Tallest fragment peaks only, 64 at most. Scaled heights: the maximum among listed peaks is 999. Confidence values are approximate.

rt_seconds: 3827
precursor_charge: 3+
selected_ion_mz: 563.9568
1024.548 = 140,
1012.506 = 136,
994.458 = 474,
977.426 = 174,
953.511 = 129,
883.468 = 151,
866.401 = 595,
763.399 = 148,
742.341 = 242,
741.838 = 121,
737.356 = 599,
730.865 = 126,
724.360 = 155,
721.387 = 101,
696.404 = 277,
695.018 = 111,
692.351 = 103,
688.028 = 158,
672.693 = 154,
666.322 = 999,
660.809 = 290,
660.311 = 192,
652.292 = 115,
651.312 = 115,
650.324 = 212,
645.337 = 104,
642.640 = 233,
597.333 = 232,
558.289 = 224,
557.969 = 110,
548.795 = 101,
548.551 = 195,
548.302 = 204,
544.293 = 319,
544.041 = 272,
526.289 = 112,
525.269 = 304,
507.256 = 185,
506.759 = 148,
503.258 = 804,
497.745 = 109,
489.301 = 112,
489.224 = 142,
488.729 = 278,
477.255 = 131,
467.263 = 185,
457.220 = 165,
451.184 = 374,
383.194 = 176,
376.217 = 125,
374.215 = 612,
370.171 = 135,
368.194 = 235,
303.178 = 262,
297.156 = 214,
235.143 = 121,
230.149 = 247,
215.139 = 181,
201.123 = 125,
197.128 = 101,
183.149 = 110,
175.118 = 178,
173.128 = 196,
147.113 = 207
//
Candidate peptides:
  TKPAQAVQEAYEAGAR: 0.99
Mods: none | Formula: C72H116N22O25 | Calculated mass: 1688.8482 Da | Error: +0.2 ppm | Cleavages seen: 11 of 15 | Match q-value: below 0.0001 | Organism: [Clostridium] asparagiforme | Observed mass: 1688.849 Da | Order taken from the database: T1-K2, P3-Q5, G14-A15
Peaks accounted for:
mz,ion
175.118,y1
303.178,y3
374.215,y4
503.258,y5
666.322,y6
737.356,y7
866.401,y8
994.458,y9
730.865,y14^2+
230.149,b2
526.289,b5
597.333,b6
696.404,b7
953.511,b9
477.255,b9^2+
1024.548,b10
977.426,y9-NH3
488.729,y9-H2O^2+
489.224,y9-NH3^2+
650.324,b12-NH3^2+
558.289,parent-NH3^3+
297.156,internal PAQ
368.194,internal PAQA
467.263,internal PAQAV

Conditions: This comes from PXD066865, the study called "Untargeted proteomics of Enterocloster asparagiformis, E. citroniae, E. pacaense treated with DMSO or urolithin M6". The sample: material: cell lysate; treatment: vehicle (DMSO); time: 4 h. Proteolysis: trypsin. Data acquired on Orbitrap Fusion.